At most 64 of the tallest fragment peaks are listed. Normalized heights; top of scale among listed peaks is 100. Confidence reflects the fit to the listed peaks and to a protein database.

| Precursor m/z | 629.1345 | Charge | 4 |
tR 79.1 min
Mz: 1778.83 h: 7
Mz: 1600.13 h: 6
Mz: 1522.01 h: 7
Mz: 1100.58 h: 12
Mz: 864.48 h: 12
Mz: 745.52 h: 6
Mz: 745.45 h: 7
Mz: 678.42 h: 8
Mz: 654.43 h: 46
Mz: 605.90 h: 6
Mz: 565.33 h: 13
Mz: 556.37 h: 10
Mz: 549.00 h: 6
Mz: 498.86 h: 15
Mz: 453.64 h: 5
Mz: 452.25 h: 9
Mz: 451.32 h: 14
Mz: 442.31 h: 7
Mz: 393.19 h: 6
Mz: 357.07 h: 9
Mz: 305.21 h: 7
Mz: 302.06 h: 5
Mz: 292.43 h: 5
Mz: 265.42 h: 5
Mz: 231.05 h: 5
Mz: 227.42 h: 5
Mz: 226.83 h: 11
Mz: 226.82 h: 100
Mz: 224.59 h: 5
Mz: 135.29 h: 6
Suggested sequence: (tmtpro)-M(ox)LIEGLTQPVDLK(tmtpro)K(tmtpro) 99%
Mods: a TMTpro tag on the N-terminus, oxidation on M1, a TMTpro tag on K13 and a TMTpro tag on K14
Molecular formula: C95[13C]21H200N20[15N]6O31S
Monoisotopic mass: 2512.5120 Da
Intensity explained: 40%
Bonds covered: 10 of 13
From protein: Probable membrane protein (Bd0482, Q6MQI4)
Protein positions: 1-14
Organism: Bdellovibrio bacteriovorus
Residues whose order the peaks leave open: E4-G5, L6-Q8
Fragment ions:
  451.32 y1
  442.31 y2^2
  498.86 y3^2
  556.37 y4^2
  605.90 y5^2
  654.43 y6^2
  452.25 b1
  565.33 b2
  678.42 b3
  864.48 b5
  305.21 intact tag

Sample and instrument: Taxonomy: Bdellovibrio bacteriovorus HD100. Experimental condition: strain: HD100 and K-12 MG1655; material: cell pellet; genotype: wild type; medium: Ca/HEPES buffer. Peptides were generated by digestion with trypsin. Mass spectrometer: Orbitrap Fusion Lumos.